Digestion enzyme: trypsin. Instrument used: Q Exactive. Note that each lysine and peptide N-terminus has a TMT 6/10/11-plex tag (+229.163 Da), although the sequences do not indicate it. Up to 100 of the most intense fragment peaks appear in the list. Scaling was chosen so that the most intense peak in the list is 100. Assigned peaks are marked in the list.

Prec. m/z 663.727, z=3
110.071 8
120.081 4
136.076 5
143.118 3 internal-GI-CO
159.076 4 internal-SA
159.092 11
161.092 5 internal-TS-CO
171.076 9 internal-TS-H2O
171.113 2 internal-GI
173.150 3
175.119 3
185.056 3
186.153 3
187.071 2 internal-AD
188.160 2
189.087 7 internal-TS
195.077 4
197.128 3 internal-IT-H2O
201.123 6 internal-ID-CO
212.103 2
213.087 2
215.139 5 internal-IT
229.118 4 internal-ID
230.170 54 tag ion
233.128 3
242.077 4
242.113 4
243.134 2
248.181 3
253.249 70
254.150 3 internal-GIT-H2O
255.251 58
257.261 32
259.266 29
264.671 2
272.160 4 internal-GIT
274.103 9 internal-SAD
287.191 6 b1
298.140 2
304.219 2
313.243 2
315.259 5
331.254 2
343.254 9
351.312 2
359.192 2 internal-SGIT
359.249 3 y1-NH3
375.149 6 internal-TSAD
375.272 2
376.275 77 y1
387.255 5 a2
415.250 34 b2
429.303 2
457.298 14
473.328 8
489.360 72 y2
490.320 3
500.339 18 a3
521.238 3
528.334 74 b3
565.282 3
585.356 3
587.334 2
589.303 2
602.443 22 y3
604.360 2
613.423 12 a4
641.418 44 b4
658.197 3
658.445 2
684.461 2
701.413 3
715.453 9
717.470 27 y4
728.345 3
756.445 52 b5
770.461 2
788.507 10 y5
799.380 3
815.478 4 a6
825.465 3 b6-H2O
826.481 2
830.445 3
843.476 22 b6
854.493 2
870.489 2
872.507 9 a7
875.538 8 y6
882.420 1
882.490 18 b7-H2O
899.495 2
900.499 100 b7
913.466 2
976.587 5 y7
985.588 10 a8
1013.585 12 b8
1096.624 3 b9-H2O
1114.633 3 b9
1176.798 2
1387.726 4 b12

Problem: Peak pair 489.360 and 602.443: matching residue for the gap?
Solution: gap=113.083; residue=leucine or isoleucine (L/I); residue mass=113.084

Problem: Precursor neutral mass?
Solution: The calculation (m/z − 1.00728) × 3 returns 1988.159 Da.

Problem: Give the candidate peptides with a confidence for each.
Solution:
- GQLIDSGITSADILK 0.99

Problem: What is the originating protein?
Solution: Eukaryotic translation initiation factor isoform 4G-1 (KIW84_040287, A0A9D4X4U4, Pisum sativum), residues 222 to 236.

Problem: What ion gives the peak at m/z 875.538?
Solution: The peak at m/z 875.538 is y6: the last 6 residues (SADILK), charge 1+.